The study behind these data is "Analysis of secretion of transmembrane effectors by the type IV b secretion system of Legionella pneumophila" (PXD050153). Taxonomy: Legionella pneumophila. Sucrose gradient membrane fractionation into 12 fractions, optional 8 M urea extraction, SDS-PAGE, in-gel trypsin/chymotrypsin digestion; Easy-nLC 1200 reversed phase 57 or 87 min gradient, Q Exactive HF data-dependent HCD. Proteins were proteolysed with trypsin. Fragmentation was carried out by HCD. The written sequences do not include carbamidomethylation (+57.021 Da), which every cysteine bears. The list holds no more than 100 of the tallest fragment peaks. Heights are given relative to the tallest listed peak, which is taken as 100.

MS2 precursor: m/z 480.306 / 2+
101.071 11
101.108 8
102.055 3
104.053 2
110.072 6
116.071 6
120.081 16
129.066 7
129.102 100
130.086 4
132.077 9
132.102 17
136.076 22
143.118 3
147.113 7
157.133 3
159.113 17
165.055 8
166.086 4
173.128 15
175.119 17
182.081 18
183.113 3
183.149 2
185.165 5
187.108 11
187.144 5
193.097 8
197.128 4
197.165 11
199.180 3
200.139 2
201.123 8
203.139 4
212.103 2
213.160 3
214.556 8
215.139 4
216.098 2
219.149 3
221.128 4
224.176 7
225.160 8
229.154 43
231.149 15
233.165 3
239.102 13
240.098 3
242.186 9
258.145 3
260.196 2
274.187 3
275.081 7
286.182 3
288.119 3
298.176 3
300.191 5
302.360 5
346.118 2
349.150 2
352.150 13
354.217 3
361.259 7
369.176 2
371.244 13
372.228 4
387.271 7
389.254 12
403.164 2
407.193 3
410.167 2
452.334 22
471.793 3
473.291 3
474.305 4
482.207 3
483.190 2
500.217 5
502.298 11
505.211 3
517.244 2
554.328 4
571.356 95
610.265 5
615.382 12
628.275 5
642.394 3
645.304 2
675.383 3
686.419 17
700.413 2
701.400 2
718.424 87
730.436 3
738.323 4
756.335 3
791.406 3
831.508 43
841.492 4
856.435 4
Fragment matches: {"y1 +R": 175.119, "y2 +V": 274.187, "y3 +I": 387.271, "y4 +S": 474.305, "y5 +P": 571.356, "y5^2+": 286.182, "y6 +F": 718.424, "y7 +L": 831.508, "b2 +KL": 242.186, "b3 +F": 389.254, "b6 +PSI": 686.419, "y5-17": 554.328, "y6-18": 700.413, "y6-17": 701.400, "b2-18": 224.176, "b2-17": 225.160, "b3-18": 371.244, "b3-17": 372.228, "a1": 101.108, "a3": 361.259, "precursor-17^2+": 471.793, "PSI internal": 298.176, "SIV internal": 300.191, "immonium F": 120.081}
Candidate: KLFPSIVR [almost certain]
Mods: none
Molecular formula: C46H78N12O10
Theoretical neutral mass: 958.5964 Da
Bond coverage: 7 of 7
Observed mass: 958.597 Da
Stretches of unproven order: none